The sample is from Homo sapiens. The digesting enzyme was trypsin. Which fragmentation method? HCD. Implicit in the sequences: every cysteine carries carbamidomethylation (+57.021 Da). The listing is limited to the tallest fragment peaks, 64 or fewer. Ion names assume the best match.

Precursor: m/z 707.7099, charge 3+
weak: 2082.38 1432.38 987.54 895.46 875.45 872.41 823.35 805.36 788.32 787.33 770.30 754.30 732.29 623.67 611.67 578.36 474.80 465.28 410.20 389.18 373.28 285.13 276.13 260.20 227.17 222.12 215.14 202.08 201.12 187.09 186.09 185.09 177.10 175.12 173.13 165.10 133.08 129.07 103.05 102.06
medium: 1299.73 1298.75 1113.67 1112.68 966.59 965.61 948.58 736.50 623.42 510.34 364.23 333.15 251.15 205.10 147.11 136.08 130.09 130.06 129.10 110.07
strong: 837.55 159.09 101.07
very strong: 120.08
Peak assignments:
147.11: y1 +K
260.20: y2 +L
373.28: y3 +L
510.34: y4 +H
623.42: y5 +I
736.50: y6 +L
837.55: y7 +T
965.61: y8 +Q
1112.68: y9 +F
1298.75: y10 +W
205.10: b2 +FG
333.15: b3 +Q
823.35: b8
129.10: y1-H2O
130.09: y1-NH3
948.58: y8-NH3
474.80: y8-NH3²⁺
187.09: b2-H2O
177.10: a2
186.09: int GQ
202.08: int SN
215.14: int TL
227.17: int LI
251.15: int IH
276.13: int FQ
364.23: int LIH
389.18: int TTW
465.28: int TLIH
101.07: Q immonium
110.07: H immonium
120.08: F immonium
159.09: W immonium
What it could be: {"FGQSNSTTWFQTLIHLLK": "99%"}
PTMs: none
Molecular formula: C99H149N25O27
Explained intensity: 77%
Taxon: Homo sapiens
Order not shown by the fragments: F1-G2, S4-T8